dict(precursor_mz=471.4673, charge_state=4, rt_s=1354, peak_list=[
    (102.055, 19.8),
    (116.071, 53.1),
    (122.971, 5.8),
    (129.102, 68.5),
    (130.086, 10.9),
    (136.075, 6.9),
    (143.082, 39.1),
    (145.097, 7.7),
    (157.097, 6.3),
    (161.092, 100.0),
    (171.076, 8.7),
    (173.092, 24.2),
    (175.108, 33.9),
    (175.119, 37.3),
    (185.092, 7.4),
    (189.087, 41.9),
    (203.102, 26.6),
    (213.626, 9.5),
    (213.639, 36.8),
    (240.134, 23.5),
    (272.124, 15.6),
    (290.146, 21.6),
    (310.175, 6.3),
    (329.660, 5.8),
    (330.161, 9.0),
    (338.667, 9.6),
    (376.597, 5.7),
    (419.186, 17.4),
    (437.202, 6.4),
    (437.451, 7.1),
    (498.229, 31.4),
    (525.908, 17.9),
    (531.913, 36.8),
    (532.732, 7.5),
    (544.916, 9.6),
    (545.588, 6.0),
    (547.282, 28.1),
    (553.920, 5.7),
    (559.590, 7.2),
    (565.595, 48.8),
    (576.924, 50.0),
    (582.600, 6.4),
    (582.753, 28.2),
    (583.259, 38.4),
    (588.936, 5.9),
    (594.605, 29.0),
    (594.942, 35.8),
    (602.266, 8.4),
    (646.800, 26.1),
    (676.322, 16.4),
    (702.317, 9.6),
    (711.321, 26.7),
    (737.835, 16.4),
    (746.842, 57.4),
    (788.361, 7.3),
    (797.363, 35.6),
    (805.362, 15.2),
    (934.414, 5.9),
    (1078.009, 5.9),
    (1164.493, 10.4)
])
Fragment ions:
imm. E 102.055
int. TA-28 145.097
a2 161.092
b2-18 171.076
int. TA 173.092
int. TT-28 175.108
y1 175.119
int. TT-18 185.092
b2 189.087
int. TT 203.102
b3-18 272.124
y2 290.146
y5-18(2+) 329.660
y5(2+) 338.667
y3 419.186
y12(3+) 498.229
b14(3+) 531.913
y4 547.282
y14(3+) 565.595
y9(2+) 582.753
y9(2+) iso1 583.259
y15(3+) 594.605
y15(3+) iso1 594.942
y10(2+) 646.800
y5 676.322
y11(2+) 711.321
y12-18(2+) 737.835
y12(2+) 746.842
b14-18(2+) 788.361
b14(2+) 797.363
y6 805.362
y7 934.414
y9 1164.493
First choice: TSTTAEKTEEEEKEDR - near certain, 99%
Formula: C74H123N21O36 | Precursor error: -2.0 ppm | Share of listed intensity explained: 67% | From protein: ATP-dependent RNA helicase DDX19A (Ddx19a, Q61655) | Measured neutral mass: 1881.840 Da | Residues the ladder does not order: T8-E9

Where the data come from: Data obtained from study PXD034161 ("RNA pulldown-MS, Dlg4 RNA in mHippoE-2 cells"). The sample was obtained from Mus musculus. Conditions of this sample: strain: mHippoE-2; material: hippocampal cell line lysate; extract: RNA pulldown, streptavidin-agarose, biotin elution. The digesting enzyme was trypsin. Tandem mass spectra were obtained on Q Exactive HF.